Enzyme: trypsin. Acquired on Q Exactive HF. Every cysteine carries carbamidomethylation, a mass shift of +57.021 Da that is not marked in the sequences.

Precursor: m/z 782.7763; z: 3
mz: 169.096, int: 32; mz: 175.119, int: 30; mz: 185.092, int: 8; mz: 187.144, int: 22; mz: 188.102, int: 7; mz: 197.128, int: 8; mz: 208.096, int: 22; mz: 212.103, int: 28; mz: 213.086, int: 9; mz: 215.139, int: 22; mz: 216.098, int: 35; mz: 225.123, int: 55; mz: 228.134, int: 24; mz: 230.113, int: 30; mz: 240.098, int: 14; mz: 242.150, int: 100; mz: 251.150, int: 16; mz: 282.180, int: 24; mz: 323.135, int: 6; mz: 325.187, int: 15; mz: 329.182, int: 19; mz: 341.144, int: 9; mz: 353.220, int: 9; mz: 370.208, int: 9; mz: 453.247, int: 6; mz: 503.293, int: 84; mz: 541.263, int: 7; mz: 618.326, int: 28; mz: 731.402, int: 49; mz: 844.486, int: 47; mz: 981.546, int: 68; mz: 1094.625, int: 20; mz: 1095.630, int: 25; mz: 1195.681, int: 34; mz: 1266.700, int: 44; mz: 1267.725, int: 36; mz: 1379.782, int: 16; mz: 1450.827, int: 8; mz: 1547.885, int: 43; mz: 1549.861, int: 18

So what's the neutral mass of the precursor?
By the relation M = (m/z − 1.00728) × 3, M is 2345.307 Da.

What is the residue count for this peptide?
It has 21 residues.

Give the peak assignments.
y1 = 175.119 | y4 = 503.293 | y5 = 618.326 | y6 = 731.402 | y7 = 844.486 | y8 = 981.546 | y9 = 1094.625 | y10 = 1195.681 | y11 = 1266.700 | y12 = 1379.782 | y13 = 1450.827 | y14 = 1547.885 | b2 = 242.150 | b3 = 370.208 | b2-NH3 = 225.123 | b4-H2O = 453.247 | int. PA = 169.096 | int. TL-CO = 187.144 | int. NT-CO = 188.102 | int. TL-H2O = 197.128 | int. QT-H2O = 212.103 | int. TL = 215.139 | int. NT = 216.098 | int. LN = 228.134 | int. QT = 230.113 | int. LH = 251.150 | int. PAL = 282.180 | int. TLN = 329.182 | int. PALA = 353.220 | y9+i = 1095.630

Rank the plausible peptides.
LQQTLNTPALATLHLLDSQLR 0.99

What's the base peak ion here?
m/z 242.150 is b2: the first 2 residues (LQ), charge 1+.

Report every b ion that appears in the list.
b2 and b3.